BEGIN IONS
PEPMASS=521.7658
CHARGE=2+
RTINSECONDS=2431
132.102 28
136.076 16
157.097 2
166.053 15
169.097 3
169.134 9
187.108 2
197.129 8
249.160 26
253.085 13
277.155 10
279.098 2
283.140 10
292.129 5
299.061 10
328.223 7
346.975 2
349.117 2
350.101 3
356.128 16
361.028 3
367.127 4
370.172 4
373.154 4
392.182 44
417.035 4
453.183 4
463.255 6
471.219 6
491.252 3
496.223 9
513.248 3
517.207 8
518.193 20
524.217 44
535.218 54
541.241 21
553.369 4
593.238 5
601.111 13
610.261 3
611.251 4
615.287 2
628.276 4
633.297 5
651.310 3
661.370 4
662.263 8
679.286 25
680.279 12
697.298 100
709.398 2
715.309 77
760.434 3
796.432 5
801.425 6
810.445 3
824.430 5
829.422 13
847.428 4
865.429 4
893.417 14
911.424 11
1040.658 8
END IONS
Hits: {"QPM[Oxidation]PASSPVI": "confident"}
Modifications: oxidation on M3
Calculated mass: 1041.5165 Da
Precursor error: +0.5 ppm
Share of listed intensity explained: 47%
Cleavages seen: 5 of 9
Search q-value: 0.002
Observed mass: 1041.517 Da
Order not shown by the fragments: Q1-M3, P4-A5, P8-V9
Fragment assignments: 132.102 -> y1, 169.097 -> int PA, 169.134 -> int PV-CO, 197.129 -> int PV, 328.223 -> y3, 356.128 -> b3-NH3, 373.154 -> b3, 453.183 -> b4-NH3, 513.248 -> p-NH3++, 524.217 -> b5-NH3, 541.241 -> b5, 610.261 -> b6-H2O, 611.251 -> b6-NH3, 628.276 -> b6, 651.310 -> b7-CH4SO, 697.298 -> b7-H2O, 715.309 -> b7, 847.428 -> b9-CH4SO, 893.417 -> b9-H2O, 911.424 -> b9

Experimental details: The sample material stems from Homo sapiens. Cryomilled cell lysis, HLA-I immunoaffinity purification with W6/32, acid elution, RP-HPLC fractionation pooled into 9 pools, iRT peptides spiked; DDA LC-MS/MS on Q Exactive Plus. Recorded for this sample: strain: C1R.B*07:02; material: B-lymphoblastoid cells; genotype: transfected with HLA-B*07:02; treatment: uninfected; extract: HLA class I peptides immunopurified with W6/32 antibody; fraction: pool 4. No protease was used to prepare these peptides.